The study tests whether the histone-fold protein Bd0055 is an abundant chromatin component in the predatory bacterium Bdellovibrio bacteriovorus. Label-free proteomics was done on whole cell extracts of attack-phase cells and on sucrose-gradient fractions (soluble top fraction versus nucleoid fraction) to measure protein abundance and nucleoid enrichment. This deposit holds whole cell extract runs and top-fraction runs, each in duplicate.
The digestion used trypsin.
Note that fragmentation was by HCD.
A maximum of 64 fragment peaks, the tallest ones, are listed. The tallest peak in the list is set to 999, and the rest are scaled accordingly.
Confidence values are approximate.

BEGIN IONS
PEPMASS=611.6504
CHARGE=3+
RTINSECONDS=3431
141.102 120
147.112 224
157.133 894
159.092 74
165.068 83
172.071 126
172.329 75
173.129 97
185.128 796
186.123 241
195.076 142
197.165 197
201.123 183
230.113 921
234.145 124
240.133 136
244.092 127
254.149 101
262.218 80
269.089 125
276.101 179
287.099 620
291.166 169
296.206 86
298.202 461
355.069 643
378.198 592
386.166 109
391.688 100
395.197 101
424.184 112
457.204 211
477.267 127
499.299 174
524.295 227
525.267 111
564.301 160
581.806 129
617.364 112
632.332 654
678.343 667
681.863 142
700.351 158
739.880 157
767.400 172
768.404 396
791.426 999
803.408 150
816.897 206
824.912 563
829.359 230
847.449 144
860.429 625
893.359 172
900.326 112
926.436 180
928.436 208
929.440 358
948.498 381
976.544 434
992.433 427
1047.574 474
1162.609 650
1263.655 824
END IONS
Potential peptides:
* IADGNVTDAK[+57.0215]INSVSGSK (90%)
Chemical formula: C75H129N23O30
Precursor error: +1.0 ppm
Matched intensity: 58%
Bond coverage: 16 of 17
Taxon: Bdellovibrio bacteriovorus
Fragment matches:
* 147.112 = y1
* 234.145 = y2
* 291.166 = y3
* 378.198 = y4
* 477.267 = y5
* 564.301 = y6
* 678.343 = y7
* 791.426 = y8
* 976.544 = y9
* 1047.574 = y10
* 524.295 = y10++
* 1162.609 = y11
* 581.806 = y11++
* 1263.655 = y12
* 632.332 = y12++
* 681.863 = y13++
* 767.400 = y15++
* 824.912 = y16++
* 860.429 = y17++
* 185.128 = b2
* 157.133 = a2
* 172.071 = internal-GN
* 173.129 = internal-VT-CO
* 201.123 = internal-VT
* 244.092 = internal-ADG
* 287.099 = internal-DGN
* 386.166 = internal-DGNV